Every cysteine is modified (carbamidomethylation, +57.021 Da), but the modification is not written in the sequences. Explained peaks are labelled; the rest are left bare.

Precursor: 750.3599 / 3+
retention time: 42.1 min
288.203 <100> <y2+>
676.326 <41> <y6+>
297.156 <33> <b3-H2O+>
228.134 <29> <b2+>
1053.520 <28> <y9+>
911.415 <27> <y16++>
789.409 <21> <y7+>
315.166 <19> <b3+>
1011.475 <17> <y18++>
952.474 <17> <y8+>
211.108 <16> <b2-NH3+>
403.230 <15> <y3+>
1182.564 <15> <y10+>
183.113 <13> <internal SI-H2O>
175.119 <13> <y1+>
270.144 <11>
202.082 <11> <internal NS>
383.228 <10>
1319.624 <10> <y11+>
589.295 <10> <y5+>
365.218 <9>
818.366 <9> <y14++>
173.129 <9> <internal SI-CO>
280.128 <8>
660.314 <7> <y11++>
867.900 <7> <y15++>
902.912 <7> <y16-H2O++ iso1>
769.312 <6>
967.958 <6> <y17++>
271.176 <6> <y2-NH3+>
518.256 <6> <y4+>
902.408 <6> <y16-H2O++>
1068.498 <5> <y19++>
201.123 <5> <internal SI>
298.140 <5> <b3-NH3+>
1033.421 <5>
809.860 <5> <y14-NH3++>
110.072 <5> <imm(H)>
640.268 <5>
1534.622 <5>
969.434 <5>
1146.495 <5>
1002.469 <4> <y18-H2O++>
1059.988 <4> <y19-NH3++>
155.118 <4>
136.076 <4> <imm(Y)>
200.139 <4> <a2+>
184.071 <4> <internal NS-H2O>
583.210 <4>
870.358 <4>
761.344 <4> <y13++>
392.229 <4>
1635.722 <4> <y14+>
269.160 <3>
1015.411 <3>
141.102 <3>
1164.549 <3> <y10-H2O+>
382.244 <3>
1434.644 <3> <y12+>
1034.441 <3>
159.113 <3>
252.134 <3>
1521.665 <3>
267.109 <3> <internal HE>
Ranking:
1. INSISVNSDHETYLSADDLR [very high, 99%]
Modifications: none; Chemical formula: C94H149N27O37; Calculated mass: 2248.0608 Da; Precursor error: -1.3 ppm; Intensity explained: 84%; Backbone bonds with an ion: 19 of 19; Protein match: Serine/threonine-protein phosphatase 2A 55 kDa regulatory subunit B delta isoform (PPP2R2D, Q66LE6); Location: 186-205; Organism: Homo sapiens; Measured neutral mass: 2248.058 Da; Order not shown by the fragments: none

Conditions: Sample: Homo sapiens. Fragment ions were generated by HCD.